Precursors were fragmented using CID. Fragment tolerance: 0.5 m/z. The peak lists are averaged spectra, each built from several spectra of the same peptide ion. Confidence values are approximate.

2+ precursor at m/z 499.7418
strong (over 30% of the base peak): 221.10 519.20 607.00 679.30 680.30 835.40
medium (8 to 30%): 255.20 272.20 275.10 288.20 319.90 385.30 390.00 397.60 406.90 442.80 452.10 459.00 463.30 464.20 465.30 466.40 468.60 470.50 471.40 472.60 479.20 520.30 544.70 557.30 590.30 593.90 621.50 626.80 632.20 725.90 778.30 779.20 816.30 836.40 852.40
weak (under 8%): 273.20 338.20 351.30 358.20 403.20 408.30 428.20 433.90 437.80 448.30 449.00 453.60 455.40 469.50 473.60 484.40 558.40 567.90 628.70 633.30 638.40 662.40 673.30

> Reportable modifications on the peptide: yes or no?
Yes, the peptide carries carbamidomethylation on C4.

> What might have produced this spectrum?
YGVC[Carbamidomethyl]PAGFK, very high, 99%

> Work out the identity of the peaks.
b2 221.10
y3 351.30
a4 452.10
y5 519.20
y5 iso1 520.30
y6 679.30
y6 iso1 680.30
y7 778.30
y7 iso1 779.20
y8 835.40
y8 iso1 836.40
b8 852.40

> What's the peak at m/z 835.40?
The peak at m/z 835.40 belongs to y8, i.e. the last 8 residues (GVCPAGFK), charge 1+.

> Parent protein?
tRNA-dihydrouridine(47) synthase [NAD(P)(+)] (dus3, Q9UTH9), residues 90 to 98.